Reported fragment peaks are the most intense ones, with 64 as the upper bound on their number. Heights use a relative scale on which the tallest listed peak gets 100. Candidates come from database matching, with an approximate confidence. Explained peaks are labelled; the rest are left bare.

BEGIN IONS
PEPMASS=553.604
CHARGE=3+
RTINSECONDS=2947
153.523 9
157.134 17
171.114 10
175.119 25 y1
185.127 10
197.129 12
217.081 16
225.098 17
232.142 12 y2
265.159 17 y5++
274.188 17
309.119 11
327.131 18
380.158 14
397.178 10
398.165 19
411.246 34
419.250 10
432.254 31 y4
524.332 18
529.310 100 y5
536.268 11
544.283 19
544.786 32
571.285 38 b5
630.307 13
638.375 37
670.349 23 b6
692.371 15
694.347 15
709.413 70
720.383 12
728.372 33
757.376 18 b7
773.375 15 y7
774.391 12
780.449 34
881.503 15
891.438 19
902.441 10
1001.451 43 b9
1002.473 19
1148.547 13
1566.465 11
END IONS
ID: LERGDVSEDEPSLGR [99%]
Modifications: none; Calculated monoisotopic mass: 1657.7907 Da; Intensity explained: 34%; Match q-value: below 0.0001; Species: Mus musculus; Measured neutral mass: 1657.790 Da

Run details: The analysed material came from Mus musculus. Digestion enzyme: trypsin. Instrument: Orbitrap Exploris 480; fragmentation: HCD.